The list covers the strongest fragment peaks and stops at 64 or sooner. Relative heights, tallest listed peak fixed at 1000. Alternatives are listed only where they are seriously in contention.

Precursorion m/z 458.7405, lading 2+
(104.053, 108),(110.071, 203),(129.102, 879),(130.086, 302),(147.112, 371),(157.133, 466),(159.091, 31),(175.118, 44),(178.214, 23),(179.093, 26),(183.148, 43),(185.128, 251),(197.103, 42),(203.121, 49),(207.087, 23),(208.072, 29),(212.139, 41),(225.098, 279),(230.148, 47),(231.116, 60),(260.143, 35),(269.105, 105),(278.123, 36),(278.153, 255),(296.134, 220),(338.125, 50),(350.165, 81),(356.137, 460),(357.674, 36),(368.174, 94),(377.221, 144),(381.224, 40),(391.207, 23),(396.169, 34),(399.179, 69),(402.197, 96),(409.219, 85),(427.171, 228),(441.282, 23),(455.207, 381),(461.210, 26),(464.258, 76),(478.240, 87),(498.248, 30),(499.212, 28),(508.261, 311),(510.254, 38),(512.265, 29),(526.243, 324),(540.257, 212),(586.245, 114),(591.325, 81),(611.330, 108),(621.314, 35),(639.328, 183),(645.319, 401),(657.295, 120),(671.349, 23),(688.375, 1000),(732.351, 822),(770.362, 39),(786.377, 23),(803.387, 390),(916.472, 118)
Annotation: y1 +K = 147.112; y2 +M = 278.153; y3 +V = 377.221; y4 +M = 508.261; y5 +H = 645.319; y6 +S = 732.351; y7 +A = 803.387; y7++ = 402.197; b2 +LA = 185.128; b4 +SH = 409.219; b5 +M = 540.257; b6 +V = 639.328; b7 +M = 770.362; y1-H2O = 129.102; y1-NH3 = 130.086; y2-H2O = 260.143; y6-H2O++ = 357.674; b4-H2O = 391.207; b6-H2O = 621.314; a2 = 157.133; a4 = 381.224; a5 = 512.265; a6 = 611.330; prec = 916.472; SH-CO internal = 197.103; MV-CO internal = 203.121; SH-H2O internal = 207.087; SH internal = 225.098; MV internal = 231.116; HM internal = 269.105; ASH-H2O internal = 278.123; ASH internal = 296.134; SHM-H2O internal = 338.125; SHM internal = 356.137; HMV internal = 368.174; SHMV internal = 455.207; HMVM internal = 499.212; imm M = 104.053; imm H = 110.071
Call: LASHMVMK
Confidence in the match: 99%
Chemical formula: C39H69N11O10S2; Precursor error: -0.6 ppm; Share of listed intensity explained: 74%; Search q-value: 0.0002

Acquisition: Proteolysis was carried out with trypsin. Note that the instrument was Orbitrap Fusion Lumos.